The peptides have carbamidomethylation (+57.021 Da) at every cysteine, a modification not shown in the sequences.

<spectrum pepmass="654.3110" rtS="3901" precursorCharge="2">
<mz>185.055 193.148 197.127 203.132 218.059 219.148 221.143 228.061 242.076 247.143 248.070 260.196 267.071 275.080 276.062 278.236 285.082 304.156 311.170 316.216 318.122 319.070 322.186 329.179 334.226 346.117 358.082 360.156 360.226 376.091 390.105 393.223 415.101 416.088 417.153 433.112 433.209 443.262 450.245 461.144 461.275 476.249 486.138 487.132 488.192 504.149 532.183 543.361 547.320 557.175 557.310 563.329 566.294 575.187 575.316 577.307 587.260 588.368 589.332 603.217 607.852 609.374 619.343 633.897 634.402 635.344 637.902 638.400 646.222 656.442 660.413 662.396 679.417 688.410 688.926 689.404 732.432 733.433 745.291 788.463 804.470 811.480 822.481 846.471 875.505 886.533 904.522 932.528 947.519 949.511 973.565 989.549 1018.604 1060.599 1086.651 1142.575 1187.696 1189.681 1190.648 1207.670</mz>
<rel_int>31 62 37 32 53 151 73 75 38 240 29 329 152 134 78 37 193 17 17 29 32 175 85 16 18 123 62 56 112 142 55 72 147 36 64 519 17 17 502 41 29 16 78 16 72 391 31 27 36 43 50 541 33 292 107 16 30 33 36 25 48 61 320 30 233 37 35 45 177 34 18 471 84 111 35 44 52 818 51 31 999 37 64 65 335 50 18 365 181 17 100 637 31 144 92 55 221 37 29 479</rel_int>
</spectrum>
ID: [+43.0058]-DCGGAAAVLGAFR
Conf.: 99%
Competing matches: nothing close
Modified residues: carbamylation on the N-terminus
Elemental formula: C54H86N18O18S
Intensity explained: 57%
Backbone bonds with an ion: 10 of 12
Protein's organism: Homo sapiens
Observed mass: 1306.607 Da
Order taken from the database: D1-C2, F12-R13
Matched peaks: int CG 218.059, int CGG 275.080, b2+ 319.070, y2+ 322.186, int CGGA 346.117, b3-H2O+ 358.082, b3+ 376.091, y3+ 393.223, b4-H2O+ 415.101, b4+ 433.112, y4+ 450.245, b5-H2O+ 486.138, b5+ 504.149, b6-H2O+ 557.175, y5+ 563.329, b6+ 575.187, b7+ 646.222, y6+ 662.396, y7+ 733.433, b8+ 745.291, y8+ 804.470, y9+ 875.505, y10+ 932.528, y11+ 989.549

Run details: Organism(s): Homo sapiens. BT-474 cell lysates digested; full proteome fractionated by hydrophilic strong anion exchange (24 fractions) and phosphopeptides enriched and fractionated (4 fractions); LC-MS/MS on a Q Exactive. Sample conditions: strain: BT-474; material: cultured breast cancer cells; extract: full proteome, hydrophilic strong anion exchange fractionation; fraction: 5. Cleavage enzyme: trypsin. Frag. method: HCD.